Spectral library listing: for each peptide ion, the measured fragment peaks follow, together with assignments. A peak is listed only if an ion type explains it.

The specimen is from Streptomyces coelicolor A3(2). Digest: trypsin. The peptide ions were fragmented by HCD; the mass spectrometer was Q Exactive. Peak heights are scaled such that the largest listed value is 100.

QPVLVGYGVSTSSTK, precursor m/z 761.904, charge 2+
129.1014 100 y1-H2O
130.0857 20 y1-NH3
136.0746 68 Imm-Y
147.1114 17 y1
208.1066 50 b2-H2O
209.0918 14 b2-NH3
248.1584 17 y2
335.1912 15 y3
420.2564 21 b4-H2O
421.2431 23 b4-NH3
523.2653 18 y5
610.3005 16 y6
752.8982 79 p-H2O 2+
766.3897 39 y8
986.4633 84 y10
1085.5355 17 y11
Estimated confidence: 0.99

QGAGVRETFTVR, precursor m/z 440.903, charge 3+
101.0707 19 a1
102.0544 8 Imm-E
112.0863 28 Imm-R-NH3
120.0800 89 Imm-F
129.0648 9 int. GA
129.1013 46 int. GV-CO
157.0957 9 int. GV
157.1074 7 y1-H2O
158.0910 32 a2
168.0754 30 b2-H2O
169.0594 17 b2-NH3
173.1271 29 int. TV-CO
175.1176 100 y1
186.0873 6 b2
201.1216 9 int. TV
239.1115 10 b3-H2O
240.0957 12 b3-NH3
257.1590 14 y2-NH3
274.1850 21 y2
296.1331 18 b4-H2O
297.1154 12 b4-NH3
313.1960 11 int. GVR
358.2050 8 y3-NH3
375.2318 46 y3
395.2005 7 b5-H2O
434.8984 35 p-H2O 3+
454.7469 11 y7 2+
504.2836 10 y8 2+
522.2993 31 y4
523.7863 8 y9-H2O 2+
524.2887 10 y9-H2O 2+ isotope
532.7917 39 y9 2+
552.2842 8 b6-NH3
568.3093 21 y10 2+
596.8201 20 y11 2+
623.3466 21 y5
681.3281 8 b7-NH3
734.3796 11 y6-H2O
752.3864 18 y6
782.3727 7 b8-NH3
891.4619 15 y7-NH3
Estimated confidence: 0.99

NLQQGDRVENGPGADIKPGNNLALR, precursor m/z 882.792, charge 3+
101.0706 5 Imm-Q
155.0801 3 int. GP
158.0909 2 y1-NH3
175.1175 9 y1
200.1377 22 a2
226.1166 2 int. PGA
228.1323 6 b2
242.1841 3 int. IK
257.1224 2 int. QQ
269.1218 3 int. NGP
341.1424 11 int. PGAD
356.1899 6 b3
359.2371 3 y3
383.1633 3 int. PGNN
398.1627 4 int. ENGP
427.7423 8 y8 2+
472.3211 2 y4
491.7892 8 y9 2+
496.2474 2 int. PGNNL
548.3314 4 y10 2+
567.2843 2 int. PGNNLA
586.3600 2 y5
700.4033 2 y6
718.3995 2 y14 2+
746.9086 2 y15 2+
757.4244 8 y7
767.8445 2 b15-NH3 2+
812.3906 2 b7
837.4544 4 y8-NH3
854.4767 100 y8
877.1142 3 p-NH3 3+
911.4634 2 b8
982.5713 13 y9
996.0352 2 y19 2+
1040.5020 6 b9
1082.0598 2 y21 2+
1095.6554 6 y10
1137.5674 2 y22-NH3 2+
1146.0895 2 y22 2+
1154.5450 5 b10
1183.5719 2 a11
1201.6115 2 y23-NH3 2+
1211.5560 6 b11
1534.6779 2 b15-NH3
1551.7026 8 b15
1664.7986 2 b16
Estimated confidence: 0.99